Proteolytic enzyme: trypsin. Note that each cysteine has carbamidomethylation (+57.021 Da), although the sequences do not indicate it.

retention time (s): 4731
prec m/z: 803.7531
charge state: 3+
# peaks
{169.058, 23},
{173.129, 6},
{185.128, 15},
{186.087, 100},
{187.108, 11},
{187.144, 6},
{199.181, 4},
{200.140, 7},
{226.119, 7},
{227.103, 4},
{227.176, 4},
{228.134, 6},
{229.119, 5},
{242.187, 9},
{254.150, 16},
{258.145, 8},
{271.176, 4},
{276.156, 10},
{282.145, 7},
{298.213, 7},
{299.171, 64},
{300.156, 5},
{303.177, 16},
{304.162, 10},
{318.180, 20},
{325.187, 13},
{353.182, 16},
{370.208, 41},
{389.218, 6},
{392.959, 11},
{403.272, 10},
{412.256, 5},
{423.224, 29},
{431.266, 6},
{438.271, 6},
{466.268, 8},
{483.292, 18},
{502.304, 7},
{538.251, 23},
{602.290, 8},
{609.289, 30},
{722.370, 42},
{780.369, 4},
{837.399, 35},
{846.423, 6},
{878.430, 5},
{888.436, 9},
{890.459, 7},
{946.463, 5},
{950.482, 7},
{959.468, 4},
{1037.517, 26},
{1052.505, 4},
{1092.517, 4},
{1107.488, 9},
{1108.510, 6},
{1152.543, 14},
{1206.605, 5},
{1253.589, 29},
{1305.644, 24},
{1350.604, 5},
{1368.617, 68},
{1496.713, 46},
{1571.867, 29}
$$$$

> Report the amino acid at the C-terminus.
K, lysine.

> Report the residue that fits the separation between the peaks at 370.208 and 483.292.
The separation is 113.084, consistent with leucine or isoleucine (L/I) at residue mass 113.084.

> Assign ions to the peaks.
276.16: y_2 +EK
423.22: y_3 +F
538.25: y_4 +D
609.29: y_5 +A
722.37: y_6 +L
837.40: y_7 +D
950.48: y_8 +L
1037.52: y_9 +S
1152.54: y_10 +D
1253.59: y_11 +T
1368.62: y_12 +D
1496.71: y_13 +K
186.09: b_2 +AN
299.17: b_3 +I
370.21: b_4 +A
483.29: b_5 +I
258.15: y_2-H2O
1350.60: y_12-H2O
169.06: b_2-NH3
282.15: b_3-NH3
353.18: b_4-NH3
466.27: b_5-NH3
271.18: a_3
185.13: internal IA
199.18: internal IL-CO
200.14: internal NI-CO
227.18: internal IL
228.13: internal NI
229.12: internal LD
242.19: internal IK
298.21: internal IAI
300.16: internal DLA
318.18: internal LGF
412.26: internal NIAI
431.27: internal ILGF

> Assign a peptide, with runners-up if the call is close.
ANIAILGFIKDTDSLDLADFEK
Reliability: firm, 99%

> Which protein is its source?
Protein disulfide-isomerase (G4LYC3), residues 149 to 170 (other genes whose proteins hold it: 1).

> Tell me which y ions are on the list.
y2, y3, y4, y5, y6, y7, y8, y9, y10, y11, y12 and y13.

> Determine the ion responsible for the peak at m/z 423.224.
Assignment for m/z 423.224: y_3, i.e. the last 3 residues (FEK), charge 1+.

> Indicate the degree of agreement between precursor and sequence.
The deviation from the calculated m/z of 803.7564 is -4.2 ppm.